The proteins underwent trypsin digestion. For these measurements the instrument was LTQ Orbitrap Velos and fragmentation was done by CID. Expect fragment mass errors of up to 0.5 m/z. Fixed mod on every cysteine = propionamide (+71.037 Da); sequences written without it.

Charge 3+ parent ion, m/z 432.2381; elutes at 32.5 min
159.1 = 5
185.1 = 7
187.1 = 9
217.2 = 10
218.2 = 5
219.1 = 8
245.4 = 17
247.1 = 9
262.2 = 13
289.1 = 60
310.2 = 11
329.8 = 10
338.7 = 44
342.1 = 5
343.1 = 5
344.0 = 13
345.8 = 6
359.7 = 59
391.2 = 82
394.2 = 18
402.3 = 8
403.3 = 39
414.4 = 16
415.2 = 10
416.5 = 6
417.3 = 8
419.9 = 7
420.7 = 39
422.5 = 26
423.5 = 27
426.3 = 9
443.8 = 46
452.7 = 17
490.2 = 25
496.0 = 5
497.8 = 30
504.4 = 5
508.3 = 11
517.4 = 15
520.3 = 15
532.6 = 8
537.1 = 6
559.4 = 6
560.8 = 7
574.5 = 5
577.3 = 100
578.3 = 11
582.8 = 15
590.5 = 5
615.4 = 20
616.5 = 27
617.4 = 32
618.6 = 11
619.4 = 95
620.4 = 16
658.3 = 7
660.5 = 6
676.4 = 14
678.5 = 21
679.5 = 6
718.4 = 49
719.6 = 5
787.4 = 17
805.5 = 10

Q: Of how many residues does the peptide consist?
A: Residue count: 11.

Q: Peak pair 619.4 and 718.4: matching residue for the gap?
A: The residue mass of valine (V) is 99.1, which matches the gap of 99.0.

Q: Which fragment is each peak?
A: 262.2 y(2) +SR; 391.2 y(3) +E; 490.2 y(4) +V; 577.3 y(5) +S; 289.1 y(5)^2; 676.4 y(6) +V; 338.7 y(6)^2; 520.3 b(4); 619.4 b(5) +V; 310.2 b(5)^2; 718.4 b(6) +V; 359.7 b(6)^2; 805.5 b(7) +S; 403.3 b(7)^2; 452.7 b(8)^2 +V; 517.4 b(9)^2 +E; 560.8 b(10)^2 +S; 658.3 y(6)-H2O; 329.8 y(6)-H2O^2; 787.4 b(7)-H2O; 443.8 b(8)-H2O^2; 508.3 b(9)-H2O^2; 426.3 parent-H2O^3; 578.3 y(5) isotope; 620.4 b(5) isotope; 719.6 b(6) isotope

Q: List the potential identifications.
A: KIDYVVSVESR
Confidence: 0.99